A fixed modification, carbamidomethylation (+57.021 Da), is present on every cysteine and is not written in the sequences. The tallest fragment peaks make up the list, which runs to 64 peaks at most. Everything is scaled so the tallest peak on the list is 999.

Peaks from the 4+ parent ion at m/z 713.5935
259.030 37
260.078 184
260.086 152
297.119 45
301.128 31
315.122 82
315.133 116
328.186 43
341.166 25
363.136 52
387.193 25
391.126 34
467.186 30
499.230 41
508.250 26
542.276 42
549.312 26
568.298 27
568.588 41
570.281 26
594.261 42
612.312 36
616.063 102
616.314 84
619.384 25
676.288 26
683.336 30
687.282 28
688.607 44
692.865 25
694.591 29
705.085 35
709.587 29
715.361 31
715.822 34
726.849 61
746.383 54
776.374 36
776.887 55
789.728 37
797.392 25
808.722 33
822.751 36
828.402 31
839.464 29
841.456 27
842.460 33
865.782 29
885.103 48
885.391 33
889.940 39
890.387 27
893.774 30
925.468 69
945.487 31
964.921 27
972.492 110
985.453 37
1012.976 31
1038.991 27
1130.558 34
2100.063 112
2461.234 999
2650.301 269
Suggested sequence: SDGMPTYHLANIVDDHLMETSHVIR (confidence 0.90)
Chemical formula: C122H191N35O40S2
Monoisotopic mass: 2850.3429 Da
Intensity explained: 45%
Bond coverage: 10 of 24
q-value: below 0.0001
Stretches of unproven order: S1-G3, P5-Y7, H8-L9, D14-L17, E19-R25
Peak identities:
259.030 37 none
260.078 184 none
260.086 152 b3
297.119 45 none
301.128 31 internal YH
315.122 82 none
315.133 116 none
328.186 43 internal IVD
341.166 25 none
363.136 52 none
387.193 25 none
391.126 34 b4
467.186 30 internal VDDH
499.230 41 internal PTYH
508.250 26 none
542.276 42 none
549.312 26 none
568.298 27 none
568.588 41 none
570.281 26 none
594.261 42 b11²⁺
612.312 36 internal PTYHL
616.063 102 none
616.314 84 none
619.384 25 none
676.288 26 none
683.336 30 none
687.282 28 none
688.607 44 none
692.865 25 none
694.591 29 none
705.085 35 none
709.587 29 none
715.361 31 none
715.822 34 none
726.849 61 y12²⁺
746.383 54 none
776.374 36 y13²⁺
776.887 55 none
789.728 37 none
797.392 25 none
808.722 33 none
822.751 36 none
828.402 31 none
839.464 29 none
841.456 27 y7
842.460 33 none
865.782 29 none
885.103 48 none
885.391 33 none
889.940 39 y15²⁺
890.387 27 none
893.774 30 none
925.468 69 y16²⁺
945.487 31 none
964.921 27 none
972.492 110 y8
985.453 37 none
1012.976 31 none
1038.991 27 none
1130.558 34 none
2100.063 112 y18
2461.234 999 y21
2650.301 269 none

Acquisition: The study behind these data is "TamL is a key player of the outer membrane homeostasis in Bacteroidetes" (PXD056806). The sample was taken from Flavobacterium johnsoniae. Digestion of the proteins employed trypsin. The peptides were measured on timsTOF Pro.